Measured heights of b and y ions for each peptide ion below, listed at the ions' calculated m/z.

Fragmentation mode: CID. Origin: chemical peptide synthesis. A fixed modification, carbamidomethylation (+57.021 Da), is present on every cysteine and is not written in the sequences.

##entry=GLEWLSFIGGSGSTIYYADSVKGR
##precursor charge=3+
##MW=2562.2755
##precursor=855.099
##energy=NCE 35
mz | rel. int. | ion
1197.09 | 4 | y22++
1171.61 | 2 | y10
1166.58 | 1 | b22++
1147.58 | 4 | b11
1132.57 | 19 | y21++
1060.55 | 3 | b10
1058.53 | 5 | y9
1039.53 | 32 | y20++
1003.52 | 11 | b9
982.99 | 96 | y19++
946.50 | 14 | b8
939.47 | 35 | y18++
895.46 | 3 | y8
865.94 | 20 | y17++
833.42 | 20 | b7
809.40 | 100 | y16++
780.89 | 51 | y15++
752.38 | 14 | y14++
732.40 | 3 | y7
708.86 | 11 | y13++
686.35 | 6 | b6
680.35 | 6 | y12++
661.36 | 3 | y6
636.83 | 1 | y11++
599.32 | 11 | b5
586.31 | 1 | y10++
546.34 | 3 | y5
529.77 | 1 | y9++
486.23 | 4 | b4
459.30 | 1 | y4
300.16 | 1 | b3

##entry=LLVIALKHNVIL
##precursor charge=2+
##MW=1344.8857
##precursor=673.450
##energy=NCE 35
mz | rel. int. | ion
1214.80 | 4 | b11
1119.72 | 2 | y10
1101.71 | 9 | b10
1020.66 | 8 | y9
1002.65 | 4 | b9
907.57 | 15 | y8
888.60 | 4 | b8
751.54 | 22 | b7
723.45 | 15 | y6
623.45 | 6 | b6
616.91 | 21 | y11++
607.90 | 100 | b11++
595.36 | 65 | y5
560.37 | 26 | y10++
551.36 | 54 | b10++
510.36 | 11 | b5
501.83 | 6 | b9++
439.33 | 8 | b4
326.24 | 2 | b3
245.19 | 18 | y2
227.18 | 14 | b2

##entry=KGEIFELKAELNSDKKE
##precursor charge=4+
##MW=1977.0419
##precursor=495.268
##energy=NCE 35
mz | rel. int. | ion
851.95 | 6 | b15++
833.44 | 4 | y7
832.45 | 8 | y14++
817.45 | 7 | b7
787.91 | 7 | b14++
775.91 | 18 | y13++
720.35 | 4 | y6
704.36 | 19 | b6
702.37 | 11 | y12++
686.88 | 12 | b12++
637.85 | 10 | y11++
629.86 | 10 | b11++
617.32 | 100 | y16+++
606.31 | 18 | y5
598.32 | 5 | y15+++
581.31 | 13 | y10++
575.32 | 6 | b5
573.31 | 12 | b10++
555.30 | 15 | y14+++
525.61 | 2 | b14+++
519.28 | 5 | y4
517.61 | 14 | y13+++
517.26 | 20 | y9++
508.79 | 3 | b9++
487.26 | 34 | b13+++
481.74 | 4 | y8++
473.27 | 2 | b8++
468.58 | 2 | y12+++
458.25 | 2 | b12+++
428.25 | 5 | b4
425.57 | 77 | y11+++
420.24 | 14 | b11+++
417.22 | 7 | y7++
404.25 | 6 | y3
387.88 | 4 | y10+++
382.54 | 3 | b10+++
360.68 | 4 | y6++
352.68 | 2 | b6++
303.66 | 3 | y5++
276.16 | 3 | y2
202.63 | 4 | y3++
148.06 | 2 | y1

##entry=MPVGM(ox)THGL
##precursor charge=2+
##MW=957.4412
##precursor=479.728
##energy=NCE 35
mz | rel. int. | ion
827.41 | 25 | y8
770.33 | 3 | b7
730.36 | 21 | y7
631.29 | 24 | y6
574.27 | 2 | y5
532.23 | 1 | b5
427.23 | 3 | y4
414.21 | 100 | y8++
385.67 | 10 | b7++
365.68 | 9 | y7++
328.17 | 17 | b3
326.18 | 2 | y3
229.10 | 4 | b2
189.12 | 2 | y2

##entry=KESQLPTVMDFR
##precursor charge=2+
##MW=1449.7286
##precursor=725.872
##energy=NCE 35
mz | rel. int. | ion
1322.64 | 10 | y11
1276.62 | 1 | b11
1193.60 | 19 | y10
1129.56 | 75 | b10
1106.57 | 4 | y9
1014.53 | 3 | b9
978.51 | 16 | y8
883.49 | 6 | b8
865.42 | 100 | y7
768.37 | 4 | y6
683.37 | 3 | b6
667.32 | 4 | y5
661.82 | 3 | y11++
586.32 | 19 | b5
568.25 | 11 | y4
473.24 | 1 | b4
437.21 | 3 | y3
345.18 | 3 | b3
322.19 | 74 | y2
258.14 | 5 | b2